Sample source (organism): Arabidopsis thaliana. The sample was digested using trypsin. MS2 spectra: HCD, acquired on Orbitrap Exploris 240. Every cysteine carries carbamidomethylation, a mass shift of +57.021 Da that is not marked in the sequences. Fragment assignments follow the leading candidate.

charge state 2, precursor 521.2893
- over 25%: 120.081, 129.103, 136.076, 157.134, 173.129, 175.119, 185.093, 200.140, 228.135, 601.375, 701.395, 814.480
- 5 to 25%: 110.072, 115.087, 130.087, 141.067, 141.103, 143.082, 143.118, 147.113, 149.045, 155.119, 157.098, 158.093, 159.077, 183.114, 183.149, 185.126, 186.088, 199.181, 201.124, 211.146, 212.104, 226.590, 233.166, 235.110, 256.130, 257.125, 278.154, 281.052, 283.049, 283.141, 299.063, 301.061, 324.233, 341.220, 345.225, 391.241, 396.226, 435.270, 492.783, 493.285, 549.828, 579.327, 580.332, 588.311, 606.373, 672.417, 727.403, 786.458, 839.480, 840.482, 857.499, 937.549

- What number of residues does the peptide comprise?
  A total of 10 residues.

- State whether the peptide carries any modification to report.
  Yes, specifically acetylation on the N-terminus.

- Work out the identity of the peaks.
  185.093,b2
228.135,a3
129.103,y1-H2O
601.375,y5
786.458,y7
147.113,y1
672.417,y6
256.130,b3
278.154,y2
391.241,y3
257.125,int(AAN)
130.087,y1-NH3
857.499,y8
283.141,int(NAP)
157.098,a2
396.226,int(NAPI)

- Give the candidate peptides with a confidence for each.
  [Acetyl]-AAANAPIIMK
Posterior probability: 90%
Competing matches: none found

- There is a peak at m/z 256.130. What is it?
  It is b3 at m/z 256.130: the first 3 residues (AAA), charge 1+.

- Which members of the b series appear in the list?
  b2 and b3.

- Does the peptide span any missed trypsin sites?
  No site was missed.